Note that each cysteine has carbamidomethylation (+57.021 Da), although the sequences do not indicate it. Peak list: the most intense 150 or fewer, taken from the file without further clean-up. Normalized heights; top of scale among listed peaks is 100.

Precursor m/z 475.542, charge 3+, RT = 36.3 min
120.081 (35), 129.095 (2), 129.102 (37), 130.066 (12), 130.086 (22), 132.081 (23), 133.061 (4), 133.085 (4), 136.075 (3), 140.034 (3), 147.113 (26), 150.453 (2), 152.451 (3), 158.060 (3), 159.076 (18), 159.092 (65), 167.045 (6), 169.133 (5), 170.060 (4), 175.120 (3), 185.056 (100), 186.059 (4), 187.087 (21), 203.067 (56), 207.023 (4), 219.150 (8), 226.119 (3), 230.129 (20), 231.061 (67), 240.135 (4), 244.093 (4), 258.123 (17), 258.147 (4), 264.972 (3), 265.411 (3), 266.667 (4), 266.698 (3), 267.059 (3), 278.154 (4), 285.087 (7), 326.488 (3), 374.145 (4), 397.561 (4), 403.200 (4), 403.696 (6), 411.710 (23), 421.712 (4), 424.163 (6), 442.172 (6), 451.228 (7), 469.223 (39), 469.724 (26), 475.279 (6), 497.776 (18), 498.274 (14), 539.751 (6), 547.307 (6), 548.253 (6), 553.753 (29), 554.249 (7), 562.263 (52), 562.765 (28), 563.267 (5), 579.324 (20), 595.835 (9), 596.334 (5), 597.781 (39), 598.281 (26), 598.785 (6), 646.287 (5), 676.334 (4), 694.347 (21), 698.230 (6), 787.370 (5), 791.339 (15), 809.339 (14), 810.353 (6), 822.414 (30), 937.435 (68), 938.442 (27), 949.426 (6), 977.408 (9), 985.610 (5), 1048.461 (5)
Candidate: DDAWDQDRFEK [99%]
Modifications: none
Calculated monoisotopic mass: 1423.6004 Da
Intensity explained: 63%
Bonds covered: 7 of 10
From protein: DNA-directed RNA polymerases I and III subunit RPAC1 (POLR1C, O15160)
Organism: Homo sapiens
Residues the ladder does not order: R8-E10
Marked peaks: 120.08: F immonium | 129.10: y1-18 | 130.09: y1-17 | 147.11: y1 | 159.09: W immonium | 203.07: a2 | 230.13: int. AW-28 | 231.06: b2 | 244.09: int. DQ | 258.12: int. AW | 258.15: y2-18 | 403.20: y6-17^2+ | 411.71: y6^2+ | 469.22: y7^2+ | 469.72: y7^2+ M+1 | 553.75: y8-17^2+ | 562.26: y8^2+ | 562.77: y8^2+ M+1 | 563.27: y8^2+ M+2 | 579.32: y4 | 597.78: y9^2+ | 598.28: y9^2+ M+1 | 598.79: y9^2+ M+2 | 646.29: y10-18^2+ | 694.35: y5 | 822.41: y6 | 937.44: y7 | 938.44: y7 M+1

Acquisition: Species sampled: Homo sapiens. Fragmented using HCD.